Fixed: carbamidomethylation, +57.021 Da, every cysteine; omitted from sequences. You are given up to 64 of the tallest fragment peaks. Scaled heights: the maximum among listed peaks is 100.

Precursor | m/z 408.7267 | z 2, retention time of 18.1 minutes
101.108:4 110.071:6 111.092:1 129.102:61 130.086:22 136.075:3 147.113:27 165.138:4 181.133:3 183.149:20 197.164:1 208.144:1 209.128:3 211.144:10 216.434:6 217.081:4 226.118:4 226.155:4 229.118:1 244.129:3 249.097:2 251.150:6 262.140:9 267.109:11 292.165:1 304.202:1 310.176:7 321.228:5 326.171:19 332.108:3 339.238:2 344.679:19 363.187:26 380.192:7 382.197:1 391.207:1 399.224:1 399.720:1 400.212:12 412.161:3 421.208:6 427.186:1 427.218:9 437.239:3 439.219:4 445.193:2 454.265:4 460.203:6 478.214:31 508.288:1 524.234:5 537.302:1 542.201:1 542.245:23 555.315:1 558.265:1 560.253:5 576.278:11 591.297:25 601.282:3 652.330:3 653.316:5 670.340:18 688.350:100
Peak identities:
- 147.11: y1
- 262.14: y2
- 363.19: y3
- 478.21: y4
- 591.30: y5
- 688.35: y6
- 344.68: y6^2
- 226.16: b2
- 339.24: b3
- 454.27: b4
- 555.32: b5
- 670.34: b6
- 129.10: y1-H2O
- 130.09: y1-NH3
- 244.13: y2-H2O
- 460.20: y4-H2O
- 208.14: b2-H2O
- 209.13: b2-NH3
- 321.23: b3-H2O
- 437.24: b4-NH3
- 537.30: b5-H2O
- 652.33: b6-H2O
- 653.32: b6-NH3
- 101.11: a1
- 399.72: prec-H2O^2
- 400.21: prec-NH3^2
- 183.15: int. PI-CO
- 211.14: int. PI
- 217.08: int. DT
- 229.12: int. ID
- 326.17: int. PID
- 332.11: int. DTD
- 427.22: int. PIDT
- 445.19: int. IDTD
- 542.25: int. PIDTD
Proposed peptide: KPIDTDK
How sure: very strong
Elemental formula: C35H61N9O13; Calculated monoisotopic mass: 815.4389 Da; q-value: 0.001; Precursor neutral mass: 815.439 Da; Residues the ladder does not order: none

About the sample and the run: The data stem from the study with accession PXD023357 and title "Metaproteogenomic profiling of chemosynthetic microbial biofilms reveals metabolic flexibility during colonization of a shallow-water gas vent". Experimental condition: organism: microbial mat metagenome (Epsilon- and Gammaproteobacteria); material: filamentous microbial biofilm; setting: shallow-water marine gas vent, about 3 m depth; extract: total protein, Laemmli buffer and urea, in-gel trypsin digest; method: label-free nanoLC-MS/MS, C18, Q Exactive HF, data-dependent acquisition. Protease for the digest: trypsin.